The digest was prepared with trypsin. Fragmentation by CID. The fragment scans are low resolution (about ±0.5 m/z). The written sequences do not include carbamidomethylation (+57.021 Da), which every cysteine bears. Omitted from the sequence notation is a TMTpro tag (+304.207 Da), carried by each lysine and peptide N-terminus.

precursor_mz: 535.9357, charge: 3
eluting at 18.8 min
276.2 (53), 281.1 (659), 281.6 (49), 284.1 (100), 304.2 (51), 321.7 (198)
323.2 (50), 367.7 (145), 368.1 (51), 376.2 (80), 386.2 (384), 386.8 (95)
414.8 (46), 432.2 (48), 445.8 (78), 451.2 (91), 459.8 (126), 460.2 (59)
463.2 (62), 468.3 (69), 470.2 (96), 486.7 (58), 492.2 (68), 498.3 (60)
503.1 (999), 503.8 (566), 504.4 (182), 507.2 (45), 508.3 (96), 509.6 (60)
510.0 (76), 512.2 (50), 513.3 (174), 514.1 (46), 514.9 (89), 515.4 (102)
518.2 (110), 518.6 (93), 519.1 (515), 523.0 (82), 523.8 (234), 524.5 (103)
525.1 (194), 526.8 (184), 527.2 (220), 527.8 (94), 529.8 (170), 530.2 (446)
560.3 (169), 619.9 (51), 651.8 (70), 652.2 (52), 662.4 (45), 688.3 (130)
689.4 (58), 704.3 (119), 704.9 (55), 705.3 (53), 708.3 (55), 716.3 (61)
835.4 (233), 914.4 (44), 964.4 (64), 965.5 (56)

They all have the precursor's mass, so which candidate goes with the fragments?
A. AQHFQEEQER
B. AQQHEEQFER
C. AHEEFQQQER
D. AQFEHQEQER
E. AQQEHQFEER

C, namely AHEEFQQQER.

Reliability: confident
Fragment assignments: y4^2 at 281.1, y2 at 304.2, b3^2 at 321.7, b1 at 376.2, b4^2 at 386.2, y3 at 432.2, b5^2 at 459.8, b2 at 513.3, b2 iso1 at 514.1, b6-H2O^2 at 514.9, b6^2 at 523.8, parent-H2O^3 at 530.2, y4 at 560.3, y5 at 688.3, y5 iso1 at 689.4, b9^2 at 716.3, y6 at 835.4, y7 at 964.4